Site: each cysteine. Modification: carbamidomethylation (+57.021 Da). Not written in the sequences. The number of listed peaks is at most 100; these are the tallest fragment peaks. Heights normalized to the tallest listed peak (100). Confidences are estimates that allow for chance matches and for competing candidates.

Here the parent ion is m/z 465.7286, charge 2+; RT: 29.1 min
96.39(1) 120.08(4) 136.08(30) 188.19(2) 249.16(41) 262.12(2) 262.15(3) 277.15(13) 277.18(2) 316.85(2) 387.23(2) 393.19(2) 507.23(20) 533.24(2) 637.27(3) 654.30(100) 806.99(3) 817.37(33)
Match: LYFNMSR (prob. 0.99)
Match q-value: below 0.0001
Protein match: Amino acid permease (FEAC_28710, A0A0D8FQ45)
Location: 323-329
Taxon: Ferrimicrobium acidiphilum
Precursor neutral mass: 929.443 Da
Matched peaks: 654.30 y(5) | 249.16 a(2) | 817.37 y(6) | 136.08 immonium Y | 507.23 y(4) | 277.15 b(2) | 120.08 immonium F | 637.27 y(5)-NH3 | 262.15 y(2) | 393.19 y(3) | 262.12 internal FN

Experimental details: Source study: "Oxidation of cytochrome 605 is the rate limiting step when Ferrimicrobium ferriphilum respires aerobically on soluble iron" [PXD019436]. The origin of the sample is Ferrimicrobium acidiphilum DSM 19497. Conditions of this sample: strain: DSM 19497; material: cells. Protease: trypsin. The peptide ions were fragmented by HCD; the mass spectrometer was Orbitrap Fusion.